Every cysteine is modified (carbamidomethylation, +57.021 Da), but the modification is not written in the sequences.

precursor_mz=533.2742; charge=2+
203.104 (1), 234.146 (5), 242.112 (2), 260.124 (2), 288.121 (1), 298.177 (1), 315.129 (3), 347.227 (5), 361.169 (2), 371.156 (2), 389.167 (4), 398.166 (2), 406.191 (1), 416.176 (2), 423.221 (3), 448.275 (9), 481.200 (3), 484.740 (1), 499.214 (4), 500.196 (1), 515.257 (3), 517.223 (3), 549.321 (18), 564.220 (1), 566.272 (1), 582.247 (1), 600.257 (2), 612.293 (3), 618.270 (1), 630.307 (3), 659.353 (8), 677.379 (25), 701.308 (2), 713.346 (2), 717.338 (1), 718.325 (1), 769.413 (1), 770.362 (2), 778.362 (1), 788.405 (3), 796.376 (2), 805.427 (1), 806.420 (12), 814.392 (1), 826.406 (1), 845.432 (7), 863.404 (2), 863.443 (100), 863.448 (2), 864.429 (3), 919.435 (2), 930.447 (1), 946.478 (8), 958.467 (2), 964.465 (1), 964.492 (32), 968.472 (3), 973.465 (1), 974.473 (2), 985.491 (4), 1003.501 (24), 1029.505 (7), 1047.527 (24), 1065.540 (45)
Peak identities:
b2	203.104
y2	234.146
b3-H2O	242.112
b3	260.124
internal-TGE	288.121
internal-GEQ	315.129
y3	347.227
a4	361.169
b4-H2O	371.156
b4	389.167
internal-TGEQ	416.176
y8-H2O^2	423.221
y4	448.275
b5-H2O	499.214
b5-NH3	500.196
b5	517.223
y5	549.321
b6-H2O	600.257
b6	618.270
y6	677.379
b7-H2O	701.308
y7-H2O	788.405
y7	806.420
b8-H2O	814.392
y8-H2O	845.432
y8	863.448
b9	919.435
y9-H2O	946.478
y9	964.492
precursor	1065.540
Potential peptides:
  TTGEQTTLSK (high)
Precursor error: -1.1 ppm
Share of listed intensity explained: 49%
Cleavages seen: 9 of 9
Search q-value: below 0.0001
Species: Akkermansia muciniphila

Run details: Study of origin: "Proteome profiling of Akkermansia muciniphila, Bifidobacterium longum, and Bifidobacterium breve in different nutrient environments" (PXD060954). Source species: Akkermansia muciniphila ATCC BAA-835. Sample details: strain: ATCC BAA-835; treatment: monoculture; medium: BHI base medium; material: cell pellet; time: 24 h. The enzyme used for digestion was trypsin. The mass spectrometer was timsTOF Pro.